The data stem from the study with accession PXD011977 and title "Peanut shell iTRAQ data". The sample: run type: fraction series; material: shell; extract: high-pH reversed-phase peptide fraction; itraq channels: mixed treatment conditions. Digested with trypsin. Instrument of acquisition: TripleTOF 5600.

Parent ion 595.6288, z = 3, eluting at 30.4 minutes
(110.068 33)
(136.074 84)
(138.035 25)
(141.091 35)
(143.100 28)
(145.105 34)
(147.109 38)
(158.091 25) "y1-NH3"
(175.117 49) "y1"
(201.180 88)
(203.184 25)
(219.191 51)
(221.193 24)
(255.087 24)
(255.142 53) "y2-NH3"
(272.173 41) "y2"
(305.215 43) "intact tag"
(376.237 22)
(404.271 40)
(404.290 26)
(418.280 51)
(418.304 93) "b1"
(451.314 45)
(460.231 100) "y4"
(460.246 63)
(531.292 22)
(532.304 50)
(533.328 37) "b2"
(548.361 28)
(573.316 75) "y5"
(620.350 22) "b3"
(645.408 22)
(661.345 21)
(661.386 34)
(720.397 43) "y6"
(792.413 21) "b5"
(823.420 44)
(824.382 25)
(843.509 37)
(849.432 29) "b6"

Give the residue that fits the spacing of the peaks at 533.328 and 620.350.
The gap equals 87.022 and corresponds to serine (S), which has a residue mass of 87.032.

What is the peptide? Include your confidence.
[iTRAQ8plex]-IN[Deamidated]SN[Deamidated]GGSEFLGMPR
P(correct): 0.98
Next best: none in contention

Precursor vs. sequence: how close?
Error in ppm: -4.0 (calculated m/z 595.6312).

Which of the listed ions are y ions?
y1, y2, y4, y5 and y6.

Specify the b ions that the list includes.
b1, b2, b3, b5 and b6.